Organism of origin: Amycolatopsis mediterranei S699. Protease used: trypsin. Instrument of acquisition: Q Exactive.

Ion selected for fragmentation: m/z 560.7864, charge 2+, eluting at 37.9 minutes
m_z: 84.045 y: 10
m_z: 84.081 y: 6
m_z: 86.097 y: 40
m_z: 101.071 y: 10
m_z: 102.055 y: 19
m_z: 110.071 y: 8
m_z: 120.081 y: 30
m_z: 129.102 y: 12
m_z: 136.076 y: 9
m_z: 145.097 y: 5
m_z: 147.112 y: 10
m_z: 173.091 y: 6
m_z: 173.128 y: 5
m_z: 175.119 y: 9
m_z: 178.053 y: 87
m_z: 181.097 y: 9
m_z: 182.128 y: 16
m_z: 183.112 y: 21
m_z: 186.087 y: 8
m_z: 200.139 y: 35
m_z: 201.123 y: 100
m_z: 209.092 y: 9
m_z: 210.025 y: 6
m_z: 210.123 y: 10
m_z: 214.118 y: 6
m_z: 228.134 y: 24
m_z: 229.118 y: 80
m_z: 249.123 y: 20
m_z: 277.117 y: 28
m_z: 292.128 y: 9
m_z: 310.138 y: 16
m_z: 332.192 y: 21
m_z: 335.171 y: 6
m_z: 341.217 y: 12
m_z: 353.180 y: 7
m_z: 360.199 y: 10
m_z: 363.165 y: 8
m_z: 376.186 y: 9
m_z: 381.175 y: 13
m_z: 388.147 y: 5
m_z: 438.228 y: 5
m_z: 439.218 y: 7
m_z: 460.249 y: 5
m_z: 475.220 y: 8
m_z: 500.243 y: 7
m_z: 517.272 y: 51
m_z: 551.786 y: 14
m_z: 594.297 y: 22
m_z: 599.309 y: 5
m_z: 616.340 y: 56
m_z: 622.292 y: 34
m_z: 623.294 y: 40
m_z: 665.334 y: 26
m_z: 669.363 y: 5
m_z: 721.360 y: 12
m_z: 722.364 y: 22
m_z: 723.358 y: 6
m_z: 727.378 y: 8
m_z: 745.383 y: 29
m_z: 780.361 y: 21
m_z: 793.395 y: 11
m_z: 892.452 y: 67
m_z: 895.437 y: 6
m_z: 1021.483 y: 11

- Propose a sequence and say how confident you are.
  QVLDAGAAYGR
Certainty: 0.90

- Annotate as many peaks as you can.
  immonium Q-NH3 = 84.05 | immonium L/I = 86.10 | a1 = 101.07 | immonium Y = 136.08 | y1 = 175.12 | a2 = 200.14 | b2-H2O = 210.12 | b2 = 228.13 | b3 = 341.22 | b4-NH3 = 439.22 | p-H2O^2+ = 551.79 | y6 = 594.30 | y7 = 665.33 | y8 = 780.36

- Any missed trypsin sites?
  The peptide contains none.

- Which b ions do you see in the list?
  b2 and b3.

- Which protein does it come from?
  Arginine--tRNA ligase (argS, A0A9R0P5A8), residues 104 to 114.